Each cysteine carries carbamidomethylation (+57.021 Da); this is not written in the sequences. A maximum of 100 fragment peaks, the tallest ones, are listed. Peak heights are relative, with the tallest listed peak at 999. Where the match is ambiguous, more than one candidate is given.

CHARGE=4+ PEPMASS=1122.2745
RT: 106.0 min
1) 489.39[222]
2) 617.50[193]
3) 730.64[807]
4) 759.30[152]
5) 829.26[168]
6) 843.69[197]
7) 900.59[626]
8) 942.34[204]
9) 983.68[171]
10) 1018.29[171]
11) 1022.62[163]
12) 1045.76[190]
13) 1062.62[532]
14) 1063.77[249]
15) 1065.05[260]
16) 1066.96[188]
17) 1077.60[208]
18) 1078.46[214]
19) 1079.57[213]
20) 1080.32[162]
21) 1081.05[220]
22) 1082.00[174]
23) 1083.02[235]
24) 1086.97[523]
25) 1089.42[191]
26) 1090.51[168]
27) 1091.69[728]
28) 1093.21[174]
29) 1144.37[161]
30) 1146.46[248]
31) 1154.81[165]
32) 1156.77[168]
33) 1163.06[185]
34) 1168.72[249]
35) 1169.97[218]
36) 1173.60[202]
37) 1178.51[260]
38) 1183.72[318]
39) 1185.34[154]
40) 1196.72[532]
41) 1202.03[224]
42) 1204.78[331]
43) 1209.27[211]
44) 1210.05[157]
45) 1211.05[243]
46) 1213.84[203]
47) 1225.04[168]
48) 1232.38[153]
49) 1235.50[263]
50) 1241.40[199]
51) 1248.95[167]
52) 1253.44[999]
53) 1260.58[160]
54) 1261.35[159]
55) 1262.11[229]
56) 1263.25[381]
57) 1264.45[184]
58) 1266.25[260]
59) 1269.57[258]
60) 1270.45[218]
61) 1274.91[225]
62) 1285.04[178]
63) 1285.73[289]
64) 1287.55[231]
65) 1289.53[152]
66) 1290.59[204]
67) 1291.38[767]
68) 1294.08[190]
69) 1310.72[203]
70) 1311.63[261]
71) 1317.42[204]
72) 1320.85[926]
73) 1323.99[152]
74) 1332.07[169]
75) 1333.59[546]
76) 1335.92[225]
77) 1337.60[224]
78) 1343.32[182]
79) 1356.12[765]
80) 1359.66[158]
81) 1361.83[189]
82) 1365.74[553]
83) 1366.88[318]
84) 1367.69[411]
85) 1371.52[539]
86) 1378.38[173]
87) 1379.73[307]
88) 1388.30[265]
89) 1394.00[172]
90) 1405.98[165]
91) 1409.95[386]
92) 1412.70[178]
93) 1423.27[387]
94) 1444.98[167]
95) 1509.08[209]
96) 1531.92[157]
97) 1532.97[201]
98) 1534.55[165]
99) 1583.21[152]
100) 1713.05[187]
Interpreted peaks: no ion series assigned
Potential peptides: unidentified
Measured neutral mass: 4485.069 Da

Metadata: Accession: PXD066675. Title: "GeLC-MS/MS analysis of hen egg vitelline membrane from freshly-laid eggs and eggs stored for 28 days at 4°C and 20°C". The sample was taken from Gallus gallus. Experimental condition: strain: Lohmann Tradition laying hens; material: egg vitelline membrane; time: 28 days storage; treatment: storage at 4 °C. The digest was prepared with trypsin. Which instrument? LTQ Orbitrap Velos. MS2 resolution: low (0.5 m/z tolerance).